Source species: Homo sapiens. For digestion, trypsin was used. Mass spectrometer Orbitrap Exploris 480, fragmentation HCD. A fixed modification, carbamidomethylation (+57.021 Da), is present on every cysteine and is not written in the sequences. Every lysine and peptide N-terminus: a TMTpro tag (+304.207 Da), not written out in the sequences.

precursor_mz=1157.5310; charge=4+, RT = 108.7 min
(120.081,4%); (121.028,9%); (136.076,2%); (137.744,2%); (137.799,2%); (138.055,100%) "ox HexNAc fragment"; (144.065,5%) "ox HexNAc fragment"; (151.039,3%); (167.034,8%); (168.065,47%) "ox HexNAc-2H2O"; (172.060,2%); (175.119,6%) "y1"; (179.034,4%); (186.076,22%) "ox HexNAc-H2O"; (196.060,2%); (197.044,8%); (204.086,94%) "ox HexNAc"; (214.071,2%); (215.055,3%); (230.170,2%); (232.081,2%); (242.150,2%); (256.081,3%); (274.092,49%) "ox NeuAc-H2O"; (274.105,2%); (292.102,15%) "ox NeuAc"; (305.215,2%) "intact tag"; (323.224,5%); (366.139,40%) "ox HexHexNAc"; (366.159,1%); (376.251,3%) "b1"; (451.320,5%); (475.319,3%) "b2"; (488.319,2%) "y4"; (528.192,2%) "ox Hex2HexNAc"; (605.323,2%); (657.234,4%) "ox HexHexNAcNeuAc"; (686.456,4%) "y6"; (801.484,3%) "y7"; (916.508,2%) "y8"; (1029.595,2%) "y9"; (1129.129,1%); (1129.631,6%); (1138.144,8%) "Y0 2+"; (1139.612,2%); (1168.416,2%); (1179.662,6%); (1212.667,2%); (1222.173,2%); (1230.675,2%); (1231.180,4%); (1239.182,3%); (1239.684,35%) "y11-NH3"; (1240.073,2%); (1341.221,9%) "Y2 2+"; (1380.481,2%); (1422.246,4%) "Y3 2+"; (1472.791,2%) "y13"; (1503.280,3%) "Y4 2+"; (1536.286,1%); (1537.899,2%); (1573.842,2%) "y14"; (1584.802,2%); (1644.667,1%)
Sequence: AVN(HexNAc4Hex5Fuc1NeuAc2)ITSENLIDDVVSLIR selected as M+1 (0.90)
Intensity explained: 80%
Source protein: Complement component C9 (C9, P02748)
Organism: Homo sapiens
Residues whose order the peaks leave open: N3-I4, S6-L9, S15-I17